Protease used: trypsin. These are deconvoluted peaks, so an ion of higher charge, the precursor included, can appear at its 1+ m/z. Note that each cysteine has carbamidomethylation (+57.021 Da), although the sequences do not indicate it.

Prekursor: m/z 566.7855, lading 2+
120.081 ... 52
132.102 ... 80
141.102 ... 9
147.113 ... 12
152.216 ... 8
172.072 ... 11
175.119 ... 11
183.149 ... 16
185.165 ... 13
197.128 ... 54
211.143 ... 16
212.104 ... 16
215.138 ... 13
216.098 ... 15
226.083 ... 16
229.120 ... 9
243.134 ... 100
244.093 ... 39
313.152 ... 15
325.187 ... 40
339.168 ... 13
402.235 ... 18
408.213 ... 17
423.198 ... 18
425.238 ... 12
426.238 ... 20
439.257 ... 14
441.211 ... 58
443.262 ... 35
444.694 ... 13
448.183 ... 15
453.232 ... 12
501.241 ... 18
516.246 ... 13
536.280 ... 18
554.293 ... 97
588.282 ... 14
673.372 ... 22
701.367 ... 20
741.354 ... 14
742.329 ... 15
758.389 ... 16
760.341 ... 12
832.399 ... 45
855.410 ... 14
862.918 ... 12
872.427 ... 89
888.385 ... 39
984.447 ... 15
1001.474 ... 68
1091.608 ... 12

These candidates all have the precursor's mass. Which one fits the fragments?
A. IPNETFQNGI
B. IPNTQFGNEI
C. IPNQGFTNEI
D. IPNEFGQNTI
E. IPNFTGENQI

The answer is IPNTQFGNEI, option B. Matched b and y ions by option: 4 for A, 9 for B, 6 for C, 4 for D and 4 for E.

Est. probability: 0.95
Fragment assignments:
m/z 243.134: y2-18
m/z 554.293: b5
m/z 872.427: b8
m/z 132.102: y1
m/z 1001.474: b9
m/z 441.211: int. PNTQ
m/z 120.081: imm(F)
m/z 325.187: b3
m/z 244.093: int. NE
m/z 673.372: a6
m/z 426.238: b4
m/z 701.367: b6
m/z 536.280: b5-18
m/z 183.149: a2
m/z 226.083: int. NE-18
m/z 758.389: b7
m/z 211.143: b2
m/z 212.104: int. PN
m/z 313.152: int. PNT
m/z 216.098: int. NT
m/z 984.447: b9-17
m/z 448.183: int. FGNE
m/z 741.354: b7-17
m/z 588.282: int. PNTQF
m/z 855.410: b8-17
m/z 172.072: int. GN